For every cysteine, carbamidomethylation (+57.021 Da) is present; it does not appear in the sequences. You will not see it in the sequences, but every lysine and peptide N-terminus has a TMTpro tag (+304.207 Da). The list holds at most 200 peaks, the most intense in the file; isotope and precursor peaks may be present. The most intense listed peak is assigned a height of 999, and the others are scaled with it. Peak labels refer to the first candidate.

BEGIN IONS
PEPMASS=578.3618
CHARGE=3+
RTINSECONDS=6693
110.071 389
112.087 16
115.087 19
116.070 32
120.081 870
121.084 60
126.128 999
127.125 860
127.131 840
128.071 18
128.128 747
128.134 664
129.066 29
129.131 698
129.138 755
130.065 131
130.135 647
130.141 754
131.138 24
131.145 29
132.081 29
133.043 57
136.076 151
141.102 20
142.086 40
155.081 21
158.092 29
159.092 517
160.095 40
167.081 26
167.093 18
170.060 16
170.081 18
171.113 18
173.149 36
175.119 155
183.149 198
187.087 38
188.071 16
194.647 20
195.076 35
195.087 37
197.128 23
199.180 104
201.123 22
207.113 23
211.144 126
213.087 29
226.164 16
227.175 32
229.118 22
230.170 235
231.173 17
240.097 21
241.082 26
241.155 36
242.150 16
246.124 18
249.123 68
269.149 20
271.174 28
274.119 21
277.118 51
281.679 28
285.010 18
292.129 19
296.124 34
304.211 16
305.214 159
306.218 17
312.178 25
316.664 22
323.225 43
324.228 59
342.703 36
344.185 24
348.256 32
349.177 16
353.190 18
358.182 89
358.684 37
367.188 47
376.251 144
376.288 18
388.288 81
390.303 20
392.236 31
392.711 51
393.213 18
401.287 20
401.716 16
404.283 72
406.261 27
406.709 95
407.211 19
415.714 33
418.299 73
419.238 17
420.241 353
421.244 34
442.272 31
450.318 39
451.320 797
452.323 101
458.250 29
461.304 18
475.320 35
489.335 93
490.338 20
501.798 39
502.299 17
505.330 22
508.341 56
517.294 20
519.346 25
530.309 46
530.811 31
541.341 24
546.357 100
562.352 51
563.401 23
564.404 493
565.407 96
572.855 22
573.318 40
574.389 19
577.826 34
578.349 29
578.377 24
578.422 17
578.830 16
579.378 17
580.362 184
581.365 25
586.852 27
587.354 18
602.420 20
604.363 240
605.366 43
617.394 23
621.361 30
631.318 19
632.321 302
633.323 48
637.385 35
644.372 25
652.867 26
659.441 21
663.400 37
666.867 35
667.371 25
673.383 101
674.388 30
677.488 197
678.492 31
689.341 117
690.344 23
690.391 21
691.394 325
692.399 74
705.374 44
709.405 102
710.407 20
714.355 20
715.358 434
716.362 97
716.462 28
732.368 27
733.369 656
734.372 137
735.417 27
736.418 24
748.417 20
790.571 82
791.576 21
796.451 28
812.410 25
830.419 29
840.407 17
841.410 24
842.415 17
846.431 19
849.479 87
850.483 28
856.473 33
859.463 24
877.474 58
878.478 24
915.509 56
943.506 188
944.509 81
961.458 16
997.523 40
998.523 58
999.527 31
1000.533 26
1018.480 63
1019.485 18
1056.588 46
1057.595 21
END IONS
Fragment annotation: 451.320 = y1 +K | 226.164 = y1(2+) | 564.404 = y2 +I | 677.488 = y3 +I | 790.571 = y4 +L | 420.241 = b1 +D | 517.294 = b2 +P | 632.321 = b3 +D | 733.369 = b4 +T | 830.419 = b5 +P | 943.506 = b6 +I | 1056.588 = b7 +L | 715.358 = b4-H2O | 812.410 = b5-H2O | 705.374 = a4 | 915.509 = a6 | 324.228 = internal PIL | 305.214 = tag ion | 126.128 = reporter | 127.125 = reporter | 127.131 = reporter | 128.128 = reporter | 128.134 = reporter | 129.131 = reporter | 129.138 = reporter | 130.135 = reporter | 130.141 = reporter | 131.138 = reporter | 131.145 = reporter | 306.218 = tag ion 13C | 421.244 = b1 13C | 452.323 = y1 13C | 565.407 = y2 13C | 633.323 = b3 13C | 678.492 = y3 13C | 716.362 = b4-H2O 13C | 734.372 = b4 13C | 791.576 = y4 13C | 944.509 = b6 13C | 1057.595 = b7 13C
Matches:
1. DPDTPILIIK - 99%
Modified residues: only the fixed ones
Monoisotopic mass: 1732.0632 Da
Precursor mass error: +0.2 ppm
Backbone bonds with an ion: 9 of 9
Protein: Advillin (AVIL, O75366)
Position in protein: 687-696
Order not shown by the fragments: none

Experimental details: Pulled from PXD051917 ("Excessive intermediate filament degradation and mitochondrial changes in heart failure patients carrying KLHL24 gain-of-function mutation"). Species: Homo sapiens. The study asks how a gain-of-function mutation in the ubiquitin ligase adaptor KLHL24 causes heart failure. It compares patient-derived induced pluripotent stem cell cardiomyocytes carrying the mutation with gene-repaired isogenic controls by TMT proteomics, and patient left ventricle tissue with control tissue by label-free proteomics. The sample was digested using trypsin. Which instrument and fragmentation? Orbitrap Exploris 480 and HCD.